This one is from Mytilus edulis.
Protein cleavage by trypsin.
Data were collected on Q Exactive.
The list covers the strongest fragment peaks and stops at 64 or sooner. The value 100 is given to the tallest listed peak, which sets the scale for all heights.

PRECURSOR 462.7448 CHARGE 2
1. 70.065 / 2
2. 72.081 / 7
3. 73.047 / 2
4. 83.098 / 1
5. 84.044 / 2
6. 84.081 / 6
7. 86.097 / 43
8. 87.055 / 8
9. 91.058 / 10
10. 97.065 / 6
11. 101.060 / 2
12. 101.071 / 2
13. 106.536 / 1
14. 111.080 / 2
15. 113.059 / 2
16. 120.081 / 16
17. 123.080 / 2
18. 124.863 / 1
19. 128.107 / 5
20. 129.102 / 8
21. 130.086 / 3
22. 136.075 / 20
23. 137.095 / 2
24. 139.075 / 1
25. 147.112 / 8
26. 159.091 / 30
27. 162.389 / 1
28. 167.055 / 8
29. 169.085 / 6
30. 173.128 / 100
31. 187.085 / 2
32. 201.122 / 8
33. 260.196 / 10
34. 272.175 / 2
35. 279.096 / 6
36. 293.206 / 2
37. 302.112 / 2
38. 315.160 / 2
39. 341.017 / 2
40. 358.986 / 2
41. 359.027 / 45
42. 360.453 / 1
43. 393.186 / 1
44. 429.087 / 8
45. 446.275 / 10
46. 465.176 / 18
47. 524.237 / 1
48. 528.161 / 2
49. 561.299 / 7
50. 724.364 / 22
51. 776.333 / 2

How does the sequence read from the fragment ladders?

Precursor (2+) at m/z 462.7448: neutral mass 923.475 Da.

y series (read from the C-terminus; start 19.018, water plus a proton):
y1 147.112: +128.094 = K
y2 260.196: +113.084 = L/I
y3 446.275: +186.079 = W
y4 561.299: +115.024 = D
y5 724.364: +163.065 = Y
Remaining mass between the last y ion and MH+: 200.12 = tentatively L/I + S, or T + V, order unknown

From these steps alone: (200.12 Da)YDWLK. L stands for leucine or isoleucine, which have the same mass.

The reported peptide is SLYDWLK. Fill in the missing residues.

SL accounts for the 200.12 gap (calc. 200.116).
The peptide's calculated mass is 923.475 Da.

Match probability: 0.99
Peak identities:
84.081,Imm-K-NH3
86.097,Imm-L/I
129.102,y_1-H2O
130.086,y_1-NH3
136.075,Imm-Y
147.112,y_1
159.091,Imm-W
173.128,a_2
201.122,b_2
260.196,y_2
279.096,YD internal
302.112,DW internal
446.275,y_3
465.176,YDW internal
561.299,y_4
724.364,y_5